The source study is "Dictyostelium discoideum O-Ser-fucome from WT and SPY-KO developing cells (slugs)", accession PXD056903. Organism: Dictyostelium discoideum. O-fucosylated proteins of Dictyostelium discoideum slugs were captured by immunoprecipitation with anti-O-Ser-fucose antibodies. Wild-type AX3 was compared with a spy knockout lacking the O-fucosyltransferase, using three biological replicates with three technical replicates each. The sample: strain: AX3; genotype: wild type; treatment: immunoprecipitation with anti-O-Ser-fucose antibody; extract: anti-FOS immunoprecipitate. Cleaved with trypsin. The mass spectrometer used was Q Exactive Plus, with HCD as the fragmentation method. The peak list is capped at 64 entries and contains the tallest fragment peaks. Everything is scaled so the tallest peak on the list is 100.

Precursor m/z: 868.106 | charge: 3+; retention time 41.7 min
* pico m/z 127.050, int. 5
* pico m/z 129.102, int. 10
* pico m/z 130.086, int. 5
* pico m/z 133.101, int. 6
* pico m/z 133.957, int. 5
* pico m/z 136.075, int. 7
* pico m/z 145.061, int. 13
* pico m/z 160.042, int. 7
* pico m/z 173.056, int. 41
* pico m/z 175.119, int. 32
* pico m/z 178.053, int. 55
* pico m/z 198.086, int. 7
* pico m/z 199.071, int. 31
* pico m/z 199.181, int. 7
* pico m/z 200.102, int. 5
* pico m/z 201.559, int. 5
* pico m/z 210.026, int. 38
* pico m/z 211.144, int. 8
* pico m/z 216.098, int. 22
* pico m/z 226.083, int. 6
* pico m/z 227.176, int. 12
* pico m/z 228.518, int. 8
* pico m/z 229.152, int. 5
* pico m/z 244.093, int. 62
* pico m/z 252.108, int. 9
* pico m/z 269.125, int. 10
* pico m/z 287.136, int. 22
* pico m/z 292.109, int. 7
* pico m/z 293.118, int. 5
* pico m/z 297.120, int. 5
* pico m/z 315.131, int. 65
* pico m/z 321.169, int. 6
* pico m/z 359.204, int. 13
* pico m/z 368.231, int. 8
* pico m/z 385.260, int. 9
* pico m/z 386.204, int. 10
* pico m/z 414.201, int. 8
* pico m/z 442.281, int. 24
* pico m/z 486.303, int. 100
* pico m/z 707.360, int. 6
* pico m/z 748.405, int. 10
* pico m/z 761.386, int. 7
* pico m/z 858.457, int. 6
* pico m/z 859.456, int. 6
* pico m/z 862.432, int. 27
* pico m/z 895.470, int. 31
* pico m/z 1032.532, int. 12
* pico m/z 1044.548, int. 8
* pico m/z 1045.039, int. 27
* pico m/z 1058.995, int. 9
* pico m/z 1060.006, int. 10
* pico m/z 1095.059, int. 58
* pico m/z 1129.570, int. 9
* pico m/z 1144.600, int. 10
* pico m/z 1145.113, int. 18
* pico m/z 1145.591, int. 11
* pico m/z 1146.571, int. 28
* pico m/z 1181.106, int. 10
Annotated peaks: y1 175.119, y3 385.260, y4 486.303, y6 748.405, y7 895.470, y8 1032.532, y9 1146.571, y14^2+ 858.457, y18^2+ 1044.548, y19^2+ 1095.059, y20^2+ 1144.600, b2 173.056, b3 244.093, b4 315.131, b5 414.201, b20^2+ 1058.995, y3-NH3 368.231, b3-H2O 226.083, b4-H2O 297.120, a2 145.061, a3 216.098, a4 287.136, a5 386.204, prec-NH3^3+ 862.432, int(GAA) 200.102, int(PI) 211.144, int(NH) 252.108
Hits:
* N(+0.98)GAAVTGVTDRNTVVNHFFDTPIR, 95%
Share of listed intensity explained: 62%
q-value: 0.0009
Source protein: Discoidin-1 subunit A (dscA-1, P02886)
Location: 105-128
Organism: Dictyostelium discoideum
Stretches of unproven order: N1-G2, G7-D10, R11-V15, F19-D20, P22-I23